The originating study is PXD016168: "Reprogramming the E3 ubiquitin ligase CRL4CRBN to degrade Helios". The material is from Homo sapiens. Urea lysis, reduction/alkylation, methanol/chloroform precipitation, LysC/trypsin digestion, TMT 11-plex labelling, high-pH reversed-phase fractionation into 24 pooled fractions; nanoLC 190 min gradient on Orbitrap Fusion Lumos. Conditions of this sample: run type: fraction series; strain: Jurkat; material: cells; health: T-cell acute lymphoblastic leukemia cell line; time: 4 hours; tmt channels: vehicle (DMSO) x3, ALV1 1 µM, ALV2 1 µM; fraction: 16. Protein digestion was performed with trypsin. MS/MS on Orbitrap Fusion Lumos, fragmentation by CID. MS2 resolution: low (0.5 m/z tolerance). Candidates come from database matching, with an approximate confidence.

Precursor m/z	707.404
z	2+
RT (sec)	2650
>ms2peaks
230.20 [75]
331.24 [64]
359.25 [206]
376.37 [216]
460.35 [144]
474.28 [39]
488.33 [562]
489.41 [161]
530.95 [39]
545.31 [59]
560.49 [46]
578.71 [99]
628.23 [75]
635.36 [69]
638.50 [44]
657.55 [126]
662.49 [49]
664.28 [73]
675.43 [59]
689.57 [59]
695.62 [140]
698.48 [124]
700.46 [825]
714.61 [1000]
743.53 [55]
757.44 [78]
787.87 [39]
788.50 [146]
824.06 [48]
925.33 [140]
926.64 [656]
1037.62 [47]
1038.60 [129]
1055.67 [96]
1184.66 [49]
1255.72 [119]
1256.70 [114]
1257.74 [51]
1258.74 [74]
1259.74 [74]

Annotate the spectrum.
- y5, 714.61
- b4, 700.46
- y7, 926.64
- b2, 488.33
- y1, 376.37
- b1, 359.25
- y2, 489.41
- a2, 460.35
- b8, 1038.60
- y4, 657.55
- p-H2O 2+, 698.48
- y8, 1055.67
- b5, 757.44
- a1, 331.24
- y8-H2O, 1037.62
- y3, 560.49

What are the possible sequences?
(+229.16)-EEPDGPALK(+229.16) (firm, 99%)

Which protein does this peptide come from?
Zinc finger MIZ domain-containing protein 2 (ZMIZ2, Q8NF64), residues 693 to 701.